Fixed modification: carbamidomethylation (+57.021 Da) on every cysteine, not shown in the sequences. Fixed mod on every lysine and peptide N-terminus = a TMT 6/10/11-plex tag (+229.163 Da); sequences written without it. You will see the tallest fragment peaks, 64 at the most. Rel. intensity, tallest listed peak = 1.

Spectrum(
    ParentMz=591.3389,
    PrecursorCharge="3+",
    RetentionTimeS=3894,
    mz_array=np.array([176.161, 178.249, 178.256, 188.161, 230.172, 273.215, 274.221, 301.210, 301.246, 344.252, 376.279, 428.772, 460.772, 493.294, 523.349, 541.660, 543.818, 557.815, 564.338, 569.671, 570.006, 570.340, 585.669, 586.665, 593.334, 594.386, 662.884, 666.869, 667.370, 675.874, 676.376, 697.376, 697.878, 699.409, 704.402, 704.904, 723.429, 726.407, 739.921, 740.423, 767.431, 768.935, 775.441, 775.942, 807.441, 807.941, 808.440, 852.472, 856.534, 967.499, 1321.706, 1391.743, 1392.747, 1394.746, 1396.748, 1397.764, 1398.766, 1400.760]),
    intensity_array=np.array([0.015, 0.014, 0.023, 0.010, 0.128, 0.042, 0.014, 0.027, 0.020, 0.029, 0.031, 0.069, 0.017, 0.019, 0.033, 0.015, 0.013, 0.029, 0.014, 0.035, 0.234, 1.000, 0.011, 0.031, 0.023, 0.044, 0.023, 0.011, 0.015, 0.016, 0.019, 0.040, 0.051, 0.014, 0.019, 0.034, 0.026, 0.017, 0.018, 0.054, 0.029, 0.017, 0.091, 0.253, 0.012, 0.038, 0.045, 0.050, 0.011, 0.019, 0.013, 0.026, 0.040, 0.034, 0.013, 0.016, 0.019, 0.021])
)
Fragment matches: 376.28: y1 +K, 523.35: y2 +F, 594.39: y3 +A, 723.43: y4 +E, 852.47: y5 +E, 967.50: y6 +D, 662.88: y7++ +K, 301.21: b1 +A, 460.77: b4++ +M(+15.99)KD, 856.53: b4-CH4SO, 273.22: a1, 570.01: parent-CH4SO+++, 230.17: tag ion
Best match: AM(+15.99)KDEEAFK
ID confidence: 0.90
Lower-ranked matches: -
Elemental formula: C70[13C]12H133N14[15N]3O23S
Calculated mass: 1770.9795 Da
Mass error: +8.7 ppm
Matched intensity: 23%
Backbone bonds with an ion: 8 of 8
From protein: Type I-B CRISPR-associated protein Cas8b/Csh1 (Dhaf_3939, B8FSG5)
Species: Desulfitobacterium hafniense
Precursor neutral mass: 1770.995 Da
Order not shown by the fragments: none

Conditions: This sample is of Desulfitobacterium hafniense DCB-2 origin. Experimental condition: strain: DCB-2; material: cells; extract: OFF-Gel peptide fraction; fraction: 03. The protease used was trypsin. Spectra from Orbitrap Fusion Lumos, fragmentation method HCD.